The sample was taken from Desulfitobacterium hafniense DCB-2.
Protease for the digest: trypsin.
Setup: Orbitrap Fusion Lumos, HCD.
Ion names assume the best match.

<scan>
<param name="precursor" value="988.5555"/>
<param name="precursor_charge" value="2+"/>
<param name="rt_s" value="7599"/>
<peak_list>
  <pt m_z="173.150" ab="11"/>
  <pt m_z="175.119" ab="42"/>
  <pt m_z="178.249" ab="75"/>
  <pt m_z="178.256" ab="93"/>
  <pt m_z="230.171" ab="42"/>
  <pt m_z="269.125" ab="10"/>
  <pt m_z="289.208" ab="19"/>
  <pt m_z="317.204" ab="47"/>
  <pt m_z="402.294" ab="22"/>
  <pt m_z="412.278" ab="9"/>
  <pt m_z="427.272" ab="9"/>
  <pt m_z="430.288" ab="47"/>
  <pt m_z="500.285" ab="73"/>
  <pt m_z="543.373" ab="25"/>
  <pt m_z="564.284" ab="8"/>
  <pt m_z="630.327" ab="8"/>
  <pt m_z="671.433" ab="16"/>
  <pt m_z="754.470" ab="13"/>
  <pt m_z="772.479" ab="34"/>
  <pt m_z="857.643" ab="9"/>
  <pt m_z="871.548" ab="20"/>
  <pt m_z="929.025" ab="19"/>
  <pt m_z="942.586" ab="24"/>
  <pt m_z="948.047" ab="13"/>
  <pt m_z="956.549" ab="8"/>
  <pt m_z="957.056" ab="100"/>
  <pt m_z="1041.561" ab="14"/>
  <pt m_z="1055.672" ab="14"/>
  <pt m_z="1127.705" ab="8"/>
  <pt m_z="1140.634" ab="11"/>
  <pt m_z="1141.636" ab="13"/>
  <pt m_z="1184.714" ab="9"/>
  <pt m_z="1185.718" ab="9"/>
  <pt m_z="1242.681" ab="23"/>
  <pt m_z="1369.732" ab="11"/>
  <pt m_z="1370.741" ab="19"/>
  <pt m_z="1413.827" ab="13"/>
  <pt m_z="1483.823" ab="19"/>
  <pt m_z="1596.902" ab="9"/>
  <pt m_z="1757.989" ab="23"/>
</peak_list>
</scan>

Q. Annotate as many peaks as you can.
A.
500.285 → y4-CH4SO
430.288 → b2
317.204 → b1
175.119 → y1
230.171 → whole tag
772.479 → b5
543.373 → b3
942.586 → b7
402.294 → a2
871.548 → b6
289.208 → a1
671.433 → b4
1055.672 → b8
1041.561 → y9-CH4SO
1141.636 → y10-CH4SO M+1
754.470 → b5-H2O
1369.732 → y12-CH4SO
1140.634 → y10-CH4SO
1185.718 → b9 M+1
412.278 → b2-H2O
1184.714 → b9
564.284 → y4
956.549 → precursor-CH4SO^2

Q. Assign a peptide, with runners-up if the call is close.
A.
* [+229.1629]-SLLQTVALEIDM[+15.9949]IER	0.99

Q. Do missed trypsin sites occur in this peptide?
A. No, none.